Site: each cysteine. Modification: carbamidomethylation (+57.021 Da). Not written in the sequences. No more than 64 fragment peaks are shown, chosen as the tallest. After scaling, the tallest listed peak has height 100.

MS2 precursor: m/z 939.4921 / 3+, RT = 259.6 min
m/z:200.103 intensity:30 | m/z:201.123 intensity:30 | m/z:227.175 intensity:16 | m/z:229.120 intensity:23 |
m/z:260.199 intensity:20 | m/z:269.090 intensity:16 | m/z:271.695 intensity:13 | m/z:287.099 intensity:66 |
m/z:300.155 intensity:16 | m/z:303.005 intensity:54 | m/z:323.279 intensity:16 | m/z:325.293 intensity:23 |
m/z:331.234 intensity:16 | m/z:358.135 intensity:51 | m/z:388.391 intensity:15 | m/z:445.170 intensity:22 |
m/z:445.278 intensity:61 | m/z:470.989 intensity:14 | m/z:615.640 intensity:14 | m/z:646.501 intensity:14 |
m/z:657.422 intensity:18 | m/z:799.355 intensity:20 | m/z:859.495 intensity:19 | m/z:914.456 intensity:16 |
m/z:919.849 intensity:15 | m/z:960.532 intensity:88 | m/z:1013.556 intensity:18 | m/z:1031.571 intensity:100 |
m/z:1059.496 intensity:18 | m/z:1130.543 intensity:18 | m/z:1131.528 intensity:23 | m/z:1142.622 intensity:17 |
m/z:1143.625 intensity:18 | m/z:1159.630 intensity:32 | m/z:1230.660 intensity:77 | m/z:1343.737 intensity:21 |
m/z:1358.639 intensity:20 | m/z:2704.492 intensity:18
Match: [Acetyl]-M[Oxidation]GDAGEMVRQARILAQATSDLVNAIK
Est. probability: 50%
Runners-up: [Acetyl]-MGDAGEM[Oxidation]VRQARILAQATSDLVNAIK, 40%
Localization is not certain.
From protein: Talin-1 (TLN1, Q9Y490)
Protein positions: 816-841
Taxon: Homo sapiens
Peak identities (top candidate):
200.103  internal QA
201.123  internal DL-CO
227.175  internal IL
229.120  internal DL
260.199  y2
331.234  y3
445.278  y4
657.422  y6
859.495  y8
960.532  y9
1013.556  y10-H2O
1031.571  y10
1142.622  y11-NH3
1143.625  y11-NH3+i
1159.630  y11
1230.660  y12
1343.737  y13

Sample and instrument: This one is from Homo sapiens. Recorded for this sample: material: cell line; strain: CAOV3. Fragmentation = HCD.